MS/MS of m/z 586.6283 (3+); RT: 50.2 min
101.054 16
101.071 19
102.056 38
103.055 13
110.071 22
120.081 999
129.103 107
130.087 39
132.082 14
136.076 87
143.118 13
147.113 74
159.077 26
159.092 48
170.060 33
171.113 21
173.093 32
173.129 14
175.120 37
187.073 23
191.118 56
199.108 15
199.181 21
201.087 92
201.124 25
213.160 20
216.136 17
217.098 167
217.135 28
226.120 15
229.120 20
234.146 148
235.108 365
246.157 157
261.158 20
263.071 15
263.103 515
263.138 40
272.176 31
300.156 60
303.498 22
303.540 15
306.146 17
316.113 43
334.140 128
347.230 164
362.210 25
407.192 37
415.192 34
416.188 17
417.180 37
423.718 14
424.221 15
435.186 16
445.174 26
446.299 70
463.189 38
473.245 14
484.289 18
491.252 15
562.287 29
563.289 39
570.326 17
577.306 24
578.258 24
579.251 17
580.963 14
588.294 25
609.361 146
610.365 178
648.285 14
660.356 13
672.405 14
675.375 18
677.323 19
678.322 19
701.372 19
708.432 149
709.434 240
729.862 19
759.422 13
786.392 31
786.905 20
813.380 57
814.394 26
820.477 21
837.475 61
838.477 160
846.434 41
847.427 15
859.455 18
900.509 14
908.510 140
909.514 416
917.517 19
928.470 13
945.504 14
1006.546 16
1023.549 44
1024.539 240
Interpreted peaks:
147.11  y1 +K
261.16  y2 +N
424.22  y3 +Y
813.38  y6 +PEY
407.19  y6++
729.86  y11++
786.39  y12++ +L
415.19  b3 +WLD
846.43  b6 +RFQ
423.72  b6++
945.50  b7 +V
473.25  b7++
129.10  y1-H2O
130.09  y1-NH3
928.47  b7-NH3
1024.54  b8-H2O
272.18  a2
101.07  imm Q
102.06  imm E
120.08  imm F
136.08  imm Y
159.09  imm W
Best hit: WLDRFQVPEYYNK
Probability: 0.99
Modifications: none
Monoisotopic mass: 1756.8573 Da
Bonds covered: 8 of 12
Precursor neutral mass: 1756.863 Da

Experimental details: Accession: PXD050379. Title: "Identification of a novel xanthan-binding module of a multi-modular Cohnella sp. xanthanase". The sample originates from Cohnella sp. The sample: strain: 56 VKM B-36720; genome: JAZDQE000000000; material: culture supernatant (secretome); extract: in-gel tryptic digest. The digesting enzyme was trypsin. The measurements used Q Exactive HF as the mass spectrometer and HCD for fragmentation.